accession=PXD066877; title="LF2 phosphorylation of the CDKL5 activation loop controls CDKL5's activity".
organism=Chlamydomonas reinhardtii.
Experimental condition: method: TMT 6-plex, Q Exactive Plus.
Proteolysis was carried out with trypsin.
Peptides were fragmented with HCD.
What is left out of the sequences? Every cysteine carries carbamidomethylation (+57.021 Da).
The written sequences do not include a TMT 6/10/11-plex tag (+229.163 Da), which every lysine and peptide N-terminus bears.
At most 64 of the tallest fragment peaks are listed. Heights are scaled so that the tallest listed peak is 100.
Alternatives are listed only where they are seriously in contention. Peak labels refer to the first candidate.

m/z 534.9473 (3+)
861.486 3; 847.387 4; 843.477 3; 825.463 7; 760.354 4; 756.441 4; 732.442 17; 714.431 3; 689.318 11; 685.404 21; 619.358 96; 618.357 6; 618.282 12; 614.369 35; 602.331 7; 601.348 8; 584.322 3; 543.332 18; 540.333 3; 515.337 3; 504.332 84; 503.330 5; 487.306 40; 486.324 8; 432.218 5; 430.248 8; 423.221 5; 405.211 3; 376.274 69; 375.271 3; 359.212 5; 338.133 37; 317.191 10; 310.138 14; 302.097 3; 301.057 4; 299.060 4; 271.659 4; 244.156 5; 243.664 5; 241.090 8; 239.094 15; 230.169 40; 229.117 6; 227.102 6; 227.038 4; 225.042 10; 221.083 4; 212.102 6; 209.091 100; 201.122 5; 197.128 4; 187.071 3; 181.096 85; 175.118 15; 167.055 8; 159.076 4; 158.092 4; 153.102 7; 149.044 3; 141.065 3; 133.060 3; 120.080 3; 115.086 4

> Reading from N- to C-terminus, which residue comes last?
Residue: arginine (R).

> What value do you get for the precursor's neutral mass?
The neutral mass is 1601.820 Da, from (m/z − 1.00728) × 3.

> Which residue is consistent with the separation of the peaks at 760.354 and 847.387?
The residue mass of serine (S) is 87.032, which matches the gap of 87.033.

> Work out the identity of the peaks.
y1 at 175.118 | y3 at 317.191 | y4 at 432.218 | y6 at 618.282 | y7 at 689.318 | y8 at 760.354 | y9 at 847.387 | b1 at 359.212 | b2 at 430.248 | b3 at 543.332 | b4 at 614.369 | b5 at 685.404 | b6 at 756.441 | b7 at 843.477 | y1-NH3 at 158.092 | b7-H2O at 825.463 | a3 at 515.337 | intact tag at 230.169

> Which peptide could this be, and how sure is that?
1) EALAAASAAGEDAAR - 99%

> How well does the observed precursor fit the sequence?
The m/z should be 534.9477 in theory, so the error is -0.7 ppm.

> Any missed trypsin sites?
Missed sites: 0.